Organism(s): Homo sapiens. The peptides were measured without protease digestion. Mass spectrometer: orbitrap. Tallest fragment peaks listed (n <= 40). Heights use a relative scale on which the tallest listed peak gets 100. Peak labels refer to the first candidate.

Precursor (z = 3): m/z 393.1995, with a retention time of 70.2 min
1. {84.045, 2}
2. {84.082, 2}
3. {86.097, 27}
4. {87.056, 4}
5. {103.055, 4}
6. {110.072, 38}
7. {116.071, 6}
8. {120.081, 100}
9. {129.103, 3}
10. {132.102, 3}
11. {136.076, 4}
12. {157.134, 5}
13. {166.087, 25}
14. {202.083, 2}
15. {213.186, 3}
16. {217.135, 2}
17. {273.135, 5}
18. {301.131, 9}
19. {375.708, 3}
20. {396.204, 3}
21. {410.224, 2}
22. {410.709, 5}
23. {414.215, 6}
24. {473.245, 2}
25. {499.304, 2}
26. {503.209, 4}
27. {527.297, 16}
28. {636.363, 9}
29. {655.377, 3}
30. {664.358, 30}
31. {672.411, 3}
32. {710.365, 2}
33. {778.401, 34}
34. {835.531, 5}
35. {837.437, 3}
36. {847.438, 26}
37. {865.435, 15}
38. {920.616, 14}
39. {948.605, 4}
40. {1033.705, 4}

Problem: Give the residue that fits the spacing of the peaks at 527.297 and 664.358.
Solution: A gap of 137.061 fits histidine (H), residue mass 137.059.

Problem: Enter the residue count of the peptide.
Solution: A total of 9 residues.

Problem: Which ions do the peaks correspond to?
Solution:
| m/z | ion |
|---|---|
| 86.097 | imm(L/I) |
| 87.056 | imm(N) |
| 110.072 | imm(H) |
| 120.081 | imm(F) |
| 136.076 | imm(Y) |
| 166.087 | y1 |
| 202.083 | internal-NS |
| 273.135 | a2 |
| 301.131 | b2 |
| 396.204 | b3-H2O |
| 414.215 | b3 |
| 499.304 | a4 |
| 527.297 | b4 |
| 636.363 | a5 |
| 664.358 | b5 |
| 778.401 | b6 |
| 837.437 | a7 |
| 865.435 | b7 |

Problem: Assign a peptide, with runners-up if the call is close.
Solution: HYILHNSFF
Est. probability: 0.99

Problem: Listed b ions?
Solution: b2, b3, b4, b5, b6 and b7.